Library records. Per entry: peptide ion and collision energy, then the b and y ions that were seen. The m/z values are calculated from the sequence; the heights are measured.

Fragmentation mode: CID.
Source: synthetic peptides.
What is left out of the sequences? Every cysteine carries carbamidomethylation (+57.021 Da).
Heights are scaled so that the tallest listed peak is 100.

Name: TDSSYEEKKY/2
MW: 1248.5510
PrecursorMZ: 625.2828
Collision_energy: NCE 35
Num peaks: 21
182.081 3 y1
217.082 4 b2
304.114 5 b3
310.176 16 y2
391.146 1 b4
430.213 9 y6²⁺
438.271 10 y3
470.698 1 b8²⁺
517.245 100 y8²⁺
534.746 27 b9²⁺
567.314 19 y4
574.759 18 y9²⁺
683.252 3 b6
696.356 4 y5
812.294 4 b7
859.420 5 y6
940.389 5 b8
946.452 7 y7
1033.484 15 y8
1068.484 4 b9
1148.511 1 y9

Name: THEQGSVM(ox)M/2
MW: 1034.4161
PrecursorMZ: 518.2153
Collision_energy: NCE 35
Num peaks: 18
150.058 7 y1
239.114 2 b2
277.122 1 b5²⁺
297.094 66 y2
368.156 4 b3
370.172 4 b7²⁺
396.162 16 y3
443.690 100 b8²⁺
467.691 2 y8²⁺
483.194 6 y4
496.215 23 b4
540.216 18 y5
553.237 6 b5
640.269 14 b6
668.274 2 y6
739.337 70 b7
797.317 4 y7
886.372 53 b8

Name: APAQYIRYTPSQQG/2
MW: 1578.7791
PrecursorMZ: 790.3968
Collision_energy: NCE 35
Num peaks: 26
240.134 2 b3
332.156 2 y3
368.193 2 b4
419.188 1 y4
516.241 52 y5
531.256 2 b5
581.306 1 b10²⁺
617.289 8 y6
624.822 2 b11²⁺
644.340 5 b6
670.833 2 y11²⁺
688.852 13 b12²⁺
706.352 2 y12²⁺
752.881 36 b13²⁺
754.878 9 y13²⁺
780.352 3 y7
800.441 5 b7
936.453 12 y8
963.505 11 b8
1049.537 8 y9
1064.552 100 b9
1212.601 6 y10
1248.637 5 b11
1340.659 2 y11
1376.696 11 b12
1411.696 2 y12

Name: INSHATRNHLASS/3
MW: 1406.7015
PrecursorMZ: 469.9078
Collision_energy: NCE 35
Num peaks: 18
193.082 17 y2
228.134 15 b2
264.119 2 y3
315.166 2 b3
377.203 3 y4
390.709 2 b7²⁺
392.707 2 y7²⁺
443.230 4 y8²⁺
447.731 4 b8²⁺
452.225 23 b4
478.749 3 y9²⁺
516.260 35 b9²⁺
547.279 16 y10²⁺
572.802 66 b10²⁺
590.794 60 y11²⁺
608.321 91 b11²⁺
647.816 100 y12²⁺
651.837 47 b12²⁺

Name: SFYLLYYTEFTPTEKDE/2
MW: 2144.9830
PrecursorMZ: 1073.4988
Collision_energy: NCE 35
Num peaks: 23
398.171 29 b3
483.724 8 y8²⁺
511.255 33 b4
624.339 54 b5
718.325 8 y6
761.833 4 y12²⁺
787.403 67 b6
818.375 12 y13²⁺
819.373 12 y7
874.917 17 y14²⁺
942.459 4 b15²⁺
950.466 8 b7
956.449 46 y15²⁺
966.441 4 y8
999.972 38 b16²⁺
1029.983 12 y16²⁺
1051.514 12 b8
1180.556 8 b9
1196.532 4 y10
1359.595 100 y11
1522.658 100 y12
1635.742 29 y13
1748.827 8 y14